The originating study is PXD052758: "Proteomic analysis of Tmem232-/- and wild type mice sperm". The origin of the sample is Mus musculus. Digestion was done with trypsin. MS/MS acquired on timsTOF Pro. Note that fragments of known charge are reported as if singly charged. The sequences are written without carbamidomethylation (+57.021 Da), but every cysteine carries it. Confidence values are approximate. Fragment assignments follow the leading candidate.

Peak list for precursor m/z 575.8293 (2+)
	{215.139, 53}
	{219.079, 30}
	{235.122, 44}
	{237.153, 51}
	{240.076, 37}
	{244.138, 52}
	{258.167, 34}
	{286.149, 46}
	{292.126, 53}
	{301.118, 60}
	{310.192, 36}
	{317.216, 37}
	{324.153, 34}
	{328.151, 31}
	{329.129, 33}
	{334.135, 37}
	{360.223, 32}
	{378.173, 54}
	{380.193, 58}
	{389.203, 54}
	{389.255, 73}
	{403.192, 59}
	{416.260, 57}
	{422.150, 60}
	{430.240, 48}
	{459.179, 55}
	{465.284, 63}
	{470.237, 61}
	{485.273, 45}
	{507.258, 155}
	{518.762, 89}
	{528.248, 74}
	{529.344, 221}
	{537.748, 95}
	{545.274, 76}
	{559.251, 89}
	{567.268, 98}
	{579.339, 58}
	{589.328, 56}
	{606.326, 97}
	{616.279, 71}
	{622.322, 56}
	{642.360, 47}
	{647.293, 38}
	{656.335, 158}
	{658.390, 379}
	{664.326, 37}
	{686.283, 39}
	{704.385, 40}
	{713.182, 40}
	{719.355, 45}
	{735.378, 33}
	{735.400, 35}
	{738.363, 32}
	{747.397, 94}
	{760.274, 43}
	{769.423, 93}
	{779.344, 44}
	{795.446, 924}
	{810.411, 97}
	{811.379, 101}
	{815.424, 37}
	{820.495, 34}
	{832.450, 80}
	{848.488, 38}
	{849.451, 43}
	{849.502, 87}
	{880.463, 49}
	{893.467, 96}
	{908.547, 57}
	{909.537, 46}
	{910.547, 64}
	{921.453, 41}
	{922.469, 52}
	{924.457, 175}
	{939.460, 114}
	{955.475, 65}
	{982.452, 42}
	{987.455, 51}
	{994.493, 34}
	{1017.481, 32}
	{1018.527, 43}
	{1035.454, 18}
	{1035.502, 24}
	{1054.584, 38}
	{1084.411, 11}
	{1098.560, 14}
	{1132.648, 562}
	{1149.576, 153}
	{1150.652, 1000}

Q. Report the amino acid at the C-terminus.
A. R, arginine.

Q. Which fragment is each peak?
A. 416.260 -> y3+ | 529.344 -> y4+ | 658.390 -> y5+ | 795.446 -> y6+ | 908.547 -> y7+ | 622.322 -> b5+ | 735.400 -> b6+ | 848.488 -> b7+ | 286.149 -> y2-NH3+ | 215.139 -> a2+ | 820.495 -> a7+ | 1150.652 -> precursor+ | 380.193 -> LHE internal

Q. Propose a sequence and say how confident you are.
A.
1. ELLHEIIQR, secure, 99%

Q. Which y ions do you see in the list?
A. y3, y4, y5, y6 and y7.

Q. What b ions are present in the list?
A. b5, b6 and b7.

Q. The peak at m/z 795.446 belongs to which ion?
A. m/z 795.446 represents y6+, namely the last 6 residues (HEIIQR), charge 1+.

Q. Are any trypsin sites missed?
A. No.